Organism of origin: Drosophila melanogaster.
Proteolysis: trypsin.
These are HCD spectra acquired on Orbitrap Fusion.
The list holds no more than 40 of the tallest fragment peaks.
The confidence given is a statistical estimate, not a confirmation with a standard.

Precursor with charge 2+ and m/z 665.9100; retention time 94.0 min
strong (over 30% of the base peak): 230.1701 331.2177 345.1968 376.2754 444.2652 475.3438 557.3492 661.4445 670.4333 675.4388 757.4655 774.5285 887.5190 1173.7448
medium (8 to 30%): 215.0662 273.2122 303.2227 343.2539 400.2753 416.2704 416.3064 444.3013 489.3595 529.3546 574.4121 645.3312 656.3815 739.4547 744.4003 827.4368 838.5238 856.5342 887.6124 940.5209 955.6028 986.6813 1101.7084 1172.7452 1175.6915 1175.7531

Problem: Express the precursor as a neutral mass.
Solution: 1329.805 Da, the result of (m/z minus 1.00728) times 2.

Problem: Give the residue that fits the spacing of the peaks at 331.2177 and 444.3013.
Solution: The match is leucine or isoleucine (L/I): gap 113.0836, residue mass 113.0841.

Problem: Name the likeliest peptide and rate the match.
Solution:
- [TMT6plex]-TLPDWLK[TMT6plex] [98%]

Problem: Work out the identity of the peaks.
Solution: whole tag 230.1701; y(1) 376.2754; y(5)^2 444.2652; y(5) 887.5190; b(1) 331.2177; y(3) 675.4388; b(2) 444.3013; b(4) 656.3815; y(2) 489.3595; a(2) 416.3064; a(1) 303.2227

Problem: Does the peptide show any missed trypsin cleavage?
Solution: No missed cleavages.

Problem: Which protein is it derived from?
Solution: Multifunctional protein r (r, P05990), residues 116 to 122.

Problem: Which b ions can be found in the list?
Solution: b1, b2 and b4.

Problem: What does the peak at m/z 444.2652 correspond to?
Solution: What appears at m/z 444.2652 is y(5)^2, namely the last 5 residues (PDWLK), charge 2+.